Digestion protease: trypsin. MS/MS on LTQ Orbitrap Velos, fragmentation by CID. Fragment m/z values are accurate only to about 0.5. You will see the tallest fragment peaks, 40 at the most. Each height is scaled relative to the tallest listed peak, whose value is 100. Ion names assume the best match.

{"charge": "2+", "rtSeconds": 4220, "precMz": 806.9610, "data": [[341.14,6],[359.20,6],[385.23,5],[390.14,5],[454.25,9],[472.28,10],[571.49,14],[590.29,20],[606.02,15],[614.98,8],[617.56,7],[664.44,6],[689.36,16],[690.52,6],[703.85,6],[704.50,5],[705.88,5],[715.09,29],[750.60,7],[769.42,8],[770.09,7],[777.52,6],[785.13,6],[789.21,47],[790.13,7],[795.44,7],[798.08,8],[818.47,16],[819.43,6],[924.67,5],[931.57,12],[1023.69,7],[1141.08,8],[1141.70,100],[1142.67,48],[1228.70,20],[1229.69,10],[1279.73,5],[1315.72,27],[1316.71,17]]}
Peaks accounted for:
b(4) 385.23
y(4) 390.14
b(5)-H2O 454.25
b(5) 472.28
y(11) 2+ 571.49
y(6) 590.29
y(12)-H2O 2+ 606.02
y(12) 2+ 614.98
b(7)-H2O 664.44
y(7) 689.36
y(7) 13C 690.52
y(14)-H2O 2+ 705.88
y(14) 2+ 715.09
y(15) 2+ 750.60
b(8)-H2O 777.52
b(8) 795.44
precursor-H2O 2+ 798.08
y(8) 818.47
y(8) 13C 819.43
b(9) 924.67
y(9) 931.57
b(10) 1023.69
y(11) 1141.70
y(11) 13C 1142.67
y(12) 1228.70
y(12) 13C 1229.69
y(13) 1315.72
y(13) 13C 1316.71
Candidate sequences:
  LAISSPLLEVSIDGAK, confident, 99%
Modifications: none
Molecular formula: C72H125N17O24
Precursor mass error: -0.6 ppm
Backbone bonds with an ion: 10 of 15
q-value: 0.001
Measured neutral mass: 1611.907 Da